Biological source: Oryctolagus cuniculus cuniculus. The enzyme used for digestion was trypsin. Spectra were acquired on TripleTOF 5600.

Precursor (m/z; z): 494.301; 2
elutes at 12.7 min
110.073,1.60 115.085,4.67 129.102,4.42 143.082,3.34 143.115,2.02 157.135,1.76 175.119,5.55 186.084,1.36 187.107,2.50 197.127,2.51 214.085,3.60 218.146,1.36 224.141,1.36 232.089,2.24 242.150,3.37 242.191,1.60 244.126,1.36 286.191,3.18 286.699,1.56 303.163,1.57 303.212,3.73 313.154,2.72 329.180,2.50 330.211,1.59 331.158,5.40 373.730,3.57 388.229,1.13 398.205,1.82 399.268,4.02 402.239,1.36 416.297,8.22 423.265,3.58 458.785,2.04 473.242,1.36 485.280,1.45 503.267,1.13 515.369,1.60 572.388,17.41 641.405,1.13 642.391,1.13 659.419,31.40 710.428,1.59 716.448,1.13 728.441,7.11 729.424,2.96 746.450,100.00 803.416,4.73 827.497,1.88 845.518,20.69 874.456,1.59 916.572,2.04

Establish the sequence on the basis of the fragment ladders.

The uncharged mass of the precursor at m/z 494.301 (2+) is 986.587 Da.

Stepping through the y ions from the C-terminus, beginning from water plus a proton (19.018):
y1 175.119: +156.101 = R
y2 303.212: +128.093 = K
y3 416.297: +113.085 = L/I
y4 515.369: +99.072 = V
y5 572.388: +57.019 = G
y6 659.419: +87.031 = S
y7 746.450: +87.031 = S
y8 845.518: +99.068 = V
y9 916.572: +71.054 = A
From: last y ion; to: whole peptide (MH+); difference: 71.02 = A

b ladder as read from the N-terminus, with a proton (1.007) as the base:
b2 143.082: +142.075 = possibly A + A
b3 242.150: +99.068 = V
b4 329.180: +87.030 = S
b6 473.242: +144.062 = a gap that may be G + S (this step gives no order)

Matched peptide: AAVSSGVIKR. Calculated mass: 986.587 Da. Note that the steps do not separate L from I.

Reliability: very high
What each peak is:
| m/z | ion |
|---|---|
| 115.085 | a2 |
| 143.082 | b2 |
| 175.119 | y1 |
| 187.107 | VS internal |
| 224.141 | b3-H2O |
| 242.150 | b3 |
| 286.191 | y2-NH3 |
| 286.699 | y5^2+ |
| 303.212 | y2 |
| 329.180 | b4 |
| 330.211 | y6^2+ |
| 373.730 | y7^2+ |
| 398.205 | b5-H2O |
| 399.268 | y3-NH3 |
| 416.297 | y3 |
| 423.265 | y8^2+ |
| 458.785 | y9^2+ |
| 473.242 | b6 |
| 515.369 | y4 |
| 572.388 | y5 |
| 641.405 | y6-H2O |
| 642.391 | y6-NH3 |
| 659.419 | y6 |
| 728.441 | y7-H2O |
| 729.424 | y7-NH3 |
| 746.450 | y7 |
| 827.497 | y8-H2O |
| 845.518 | y8 |
| 916.572 | y9 |